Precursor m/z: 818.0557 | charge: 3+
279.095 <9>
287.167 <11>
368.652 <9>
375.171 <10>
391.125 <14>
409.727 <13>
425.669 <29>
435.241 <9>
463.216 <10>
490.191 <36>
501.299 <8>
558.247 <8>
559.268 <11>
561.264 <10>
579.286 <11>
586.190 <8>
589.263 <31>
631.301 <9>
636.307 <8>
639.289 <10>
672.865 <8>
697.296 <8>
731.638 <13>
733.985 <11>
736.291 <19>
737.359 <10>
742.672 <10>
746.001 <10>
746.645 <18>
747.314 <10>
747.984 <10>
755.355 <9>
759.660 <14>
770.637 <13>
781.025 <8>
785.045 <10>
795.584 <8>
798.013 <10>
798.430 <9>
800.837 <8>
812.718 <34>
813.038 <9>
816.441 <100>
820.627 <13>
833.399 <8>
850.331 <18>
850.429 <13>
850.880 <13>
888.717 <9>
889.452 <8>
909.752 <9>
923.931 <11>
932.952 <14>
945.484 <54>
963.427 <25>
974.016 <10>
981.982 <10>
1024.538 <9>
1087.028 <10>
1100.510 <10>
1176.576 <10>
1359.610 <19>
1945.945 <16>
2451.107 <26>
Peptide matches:
* DM[Oxidation]QVVM[Oxidation]GGLSLNTEEPTEQTIK (90%)
Mods: oxidation on M2 and oxidation on M6 | Chemical formula: C101H170N26O40S2 | Monoisotopic mass: 2451.1509 Da | Precursor mass error: -2.3 ppm | Cleavages seen: 8 of 21 | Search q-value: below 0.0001 | Protein match: trypsin (habp2, A0A8D0D7H9) | Protein positions: 439-460 | Order taken from the database: D1-Q3, S10-E14, P16-K22
Explained peaks:
  391.13 b3
  490.19 b4
  561.26 a5
  579.29 y10-18^2+
  589.26 b5
  636.31 y11-18^2+
  736.29 b6
  798.43 y7-18
  816.44 y7
  850.33 b8
  850.43 y16-17^2+
  923.93 y17-17^2+
  945.48 y8
  963.43 b9
  981.98 y18^2+
  1087.03 y20-17^2+
  1945.95 y18-17

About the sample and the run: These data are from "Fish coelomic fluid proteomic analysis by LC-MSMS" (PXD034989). enzyme=trypsin. Note that the instrument was timsTOF Pro.